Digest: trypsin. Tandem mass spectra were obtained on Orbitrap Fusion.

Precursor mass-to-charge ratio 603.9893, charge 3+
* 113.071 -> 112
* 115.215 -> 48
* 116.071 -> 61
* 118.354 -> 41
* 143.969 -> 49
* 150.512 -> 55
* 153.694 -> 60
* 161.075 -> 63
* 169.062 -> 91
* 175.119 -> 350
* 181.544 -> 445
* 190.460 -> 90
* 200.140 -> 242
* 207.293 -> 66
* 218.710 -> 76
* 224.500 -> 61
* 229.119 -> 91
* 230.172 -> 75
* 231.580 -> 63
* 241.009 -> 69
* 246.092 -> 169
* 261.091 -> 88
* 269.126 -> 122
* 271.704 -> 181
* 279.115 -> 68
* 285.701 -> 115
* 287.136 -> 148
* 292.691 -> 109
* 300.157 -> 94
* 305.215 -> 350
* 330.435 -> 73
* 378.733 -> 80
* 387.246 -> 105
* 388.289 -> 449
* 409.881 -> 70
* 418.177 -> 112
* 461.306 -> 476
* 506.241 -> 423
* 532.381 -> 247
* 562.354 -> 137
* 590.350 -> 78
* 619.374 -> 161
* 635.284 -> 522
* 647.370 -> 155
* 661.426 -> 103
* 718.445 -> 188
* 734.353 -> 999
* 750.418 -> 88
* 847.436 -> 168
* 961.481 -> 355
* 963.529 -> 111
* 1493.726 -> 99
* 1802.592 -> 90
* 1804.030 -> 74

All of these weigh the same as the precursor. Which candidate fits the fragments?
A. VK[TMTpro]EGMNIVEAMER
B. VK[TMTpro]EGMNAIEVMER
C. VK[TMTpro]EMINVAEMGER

Choose A, VK[TMTpro]EGMNIVEAMER.

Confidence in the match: 99%
Marked peaks:
  175.119 y1
  506.241 y4
  635.284 y5
  734.353 y6
  847.436 y7
  961.481 y8
  532.381 b2
  661.426 b3
  718.445 b4
  963.529 b6
  287.136 y2-17
  418.177 y3-17
  229.119 VE internal
  246.092 MN internal
  261.091 ME internal
  300.157 VEA internal
  562.354 K[TMTpro]E internal
  619.374 K[TMTpro]EG internal
  750.418 K[TMTpro]EGM internal
  305.215 whole tag